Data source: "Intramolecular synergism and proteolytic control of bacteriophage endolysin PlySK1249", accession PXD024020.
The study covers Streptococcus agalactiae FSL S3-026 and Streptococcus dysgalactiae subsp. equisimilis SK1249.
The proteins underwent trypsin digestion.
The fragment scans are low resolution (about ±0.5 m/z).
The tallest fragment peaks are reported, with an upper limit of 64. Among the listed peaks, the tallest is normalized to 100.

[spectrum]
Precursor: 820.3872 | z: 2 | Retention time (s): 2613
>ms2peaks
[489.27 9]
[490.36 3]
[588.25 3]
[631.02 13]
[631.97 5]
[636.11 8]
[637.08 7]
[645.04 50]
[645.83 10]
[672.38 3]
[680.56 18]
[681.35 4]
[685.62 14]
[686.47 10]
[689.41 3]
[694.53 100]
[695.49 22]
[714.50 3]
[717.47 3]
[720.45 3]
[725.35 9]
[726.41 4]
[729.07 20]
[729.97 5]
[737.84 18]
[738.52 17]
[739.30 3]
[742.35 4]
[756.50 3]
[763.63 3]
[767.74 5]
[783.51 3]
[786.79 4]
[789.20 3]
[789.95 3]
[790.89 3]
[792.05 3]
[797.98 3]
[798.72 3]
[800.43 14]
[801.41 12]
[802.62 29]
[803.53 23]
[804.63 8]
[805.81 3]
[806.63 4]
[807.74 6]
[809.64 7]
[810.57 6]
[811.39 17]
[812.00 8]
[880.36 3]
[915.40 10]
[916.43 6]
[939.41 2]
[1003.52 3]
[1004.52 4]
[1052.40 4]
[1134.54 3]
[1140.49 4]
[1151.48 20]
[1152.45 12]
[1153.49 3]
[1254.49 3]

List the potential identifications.
GGVTANHYDHVHVSF
Posterior probability: 0.99

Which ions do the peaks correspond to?
y4+: 489.27
y4+ M+1: 490.36
y5+: 588.25
b12++: 645.04
b13++: 694.53
y6+: 725.35
y6+ M+1: 726.41
b14++: 737.84
b8+: 800.43
parent-H2O++: 811.39
b9+: 915.40
b9+ M+1: 916.43
y8+: 1003.52
b10+: 1052.40
b11-NH3+: 1134.54
y9+: 1140.49
b11+: 1151.48
b11+ M+1: 1152.45
y10+: 1254.49

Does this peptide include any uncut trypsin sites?
Missed sites: 0.

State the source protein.
Sip (sip, B5G543, Streptococcus agalactiae), residues 420 to 434; number of other genes with the same peptide: 4.